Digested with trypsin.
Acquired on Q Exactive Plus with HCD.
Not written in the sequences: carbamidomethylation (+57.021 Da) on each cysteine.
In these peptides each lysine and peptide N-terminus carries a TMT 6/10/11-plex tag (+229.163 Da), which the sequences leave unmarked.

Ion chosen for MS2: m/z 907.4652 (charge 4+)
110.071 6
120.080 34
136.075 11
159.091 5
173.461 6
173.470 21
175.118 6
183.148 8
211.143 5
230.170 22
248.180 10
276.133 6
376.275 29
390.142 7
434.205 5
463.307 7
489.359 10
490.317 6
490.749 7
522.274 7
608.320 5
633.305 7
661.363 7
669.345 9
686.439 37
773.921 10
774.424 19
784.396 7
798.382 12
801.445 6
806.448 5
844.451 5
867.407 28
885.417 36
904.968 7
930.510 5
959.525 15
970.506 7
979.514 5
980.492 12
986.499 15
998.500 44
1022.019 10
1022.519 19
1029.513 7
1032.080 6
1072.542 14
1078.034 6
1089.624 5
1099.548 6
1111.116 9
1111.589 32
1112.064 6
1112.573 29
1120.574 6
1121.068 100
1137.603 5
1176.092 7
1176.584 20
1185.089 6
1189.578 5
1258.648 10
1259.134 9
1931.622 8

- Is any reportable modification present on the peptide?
  No, none.

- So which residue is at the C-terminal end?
  Arginine, R.

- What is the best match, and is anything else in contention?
  EYFESILFQPTAYFDKDDNAIGQLTSR (prob. 99%)

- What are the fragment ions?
  y18++ at 1121.07; b6 at 998.50; b5 at 885.42; immonium F at 120.08; b7 at 1111.59; b5-H2O at 867.41; tag ion at 230.17; y19-NH3++ at 1176.58; y16++ isotope at 1022.52; y12++ isotope at 774.42; y15++ at 986.50; y9 at 959.53; y17++ at 1072.54; b6-H2O at 980.49; b4 at 798.38; immonium Y at 136.08; y16++ at 1022.02; y12++ at 773.92; b8 at 1258.65; b3 at 669.35; y19-H2O++ at 1176.09; a6 at 970.51; y6 at 661.36; b2 at 522.27; y14++ at 904.97; y18-H2O++ at 1112.06; int(FQ) at 276.13; y19++ at 1185.09; y1 at 175.12; y11 at 1189.58